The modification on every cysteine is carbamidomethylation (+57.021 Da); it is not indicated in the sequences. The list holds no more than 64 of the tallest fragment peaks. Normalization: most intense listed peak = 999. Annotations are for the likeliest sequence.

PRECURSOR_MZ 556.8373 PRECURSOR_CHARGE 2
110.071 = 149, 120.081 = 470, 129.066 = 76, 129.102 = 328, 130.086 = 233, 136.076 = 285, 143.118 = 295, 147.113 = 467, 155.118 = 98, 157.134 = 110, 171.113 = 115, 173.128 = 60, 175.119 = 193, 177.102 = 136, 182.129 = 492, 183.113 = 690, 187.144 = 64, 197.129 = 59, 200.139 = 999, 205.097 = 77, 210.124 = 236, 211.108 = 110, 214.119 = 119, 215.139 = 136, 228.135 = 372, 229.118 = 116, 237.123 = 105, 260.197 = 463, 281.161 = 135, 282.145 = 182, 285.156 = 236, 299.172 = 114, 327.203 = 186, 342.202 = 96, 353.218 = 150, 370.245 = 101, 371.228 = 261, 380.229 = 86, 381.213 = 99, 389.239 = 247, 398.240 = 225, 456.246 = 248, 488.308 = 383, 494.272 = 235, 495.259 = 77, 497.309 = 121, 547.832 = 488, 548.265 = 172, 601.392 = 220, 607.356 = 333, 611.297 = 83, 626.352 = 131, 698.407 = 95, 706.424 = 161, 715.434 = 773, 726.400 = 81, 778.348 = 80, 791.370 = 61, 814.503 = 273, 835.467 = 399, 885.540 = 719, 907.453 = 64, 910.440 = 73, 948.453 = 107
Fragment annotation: 147.113 -> y1 +K, 260.197 -> y2 +I, 389.239 -> y3 +E, 488.308 -> y4 +V, 601.392 -> y5 +I, 715.434 -> y6 +N, 814.503 -> y7 +V, 885.540 -> y8 +A, 228.135 -> b2 +QV, 299.172 -> b3 +A, 398.240 -> b4 +V, 129.102 -> y1-H2O, 130.086 -> y1-NH3, 371.228 -> y3-H2O, 698.407 -> y6-NH3, 210.124 -> b2-H2O, 211.108 -> b2-NH3, 281.161 -> b3-H2O, 282.145 -> b3-NH3, 380.229 -> b4-H2O, 381.213 -> b4-NH3, 494.272 -> b5-H2O, 495.259 -> b5-NH3, 607.356 -> b6-H2O, 706.424 -> b7-H2O, 835.467 -> b8-H2O, 200.139 -> a2, 370.245 -> a4, 547.832 -> prec-H2O 2+, 143.118 -> internal-VA-CO, 171.113 -> internal-VA, 214.119 -> internal-VN, 229.118 -> internal-VE, 285.156 -> internal-AVN, 327.203 -> internal-VNI, 342.202 -> internal-IVE, 456.246 -> internal-NIVE
Assignment: QVAVNIVEIK
How sure: firm, 99%
PTMs: none; Formula: C50H89N13O15; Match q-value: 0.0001; From protein: Small ribosomal subunit protein uS3 (rpsC, A0A857DEF4); Residues: 97-106; Species: Dehalobacter restrictus; Residues the ladder does not order: Q1-V2

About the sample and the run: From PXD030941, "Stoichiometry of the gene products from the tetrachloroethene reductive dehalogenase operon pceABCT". In terms of species, the sample is from Dehalobacter restrictus. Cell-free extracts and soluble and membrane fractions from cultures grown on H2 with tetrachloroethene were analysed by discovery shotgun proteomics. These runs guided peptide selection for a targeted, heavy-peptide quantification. The proteins underwent trypsin digestion. Note that the data were acquired on Orbitrap Exploris 480 with HCD fragmentation.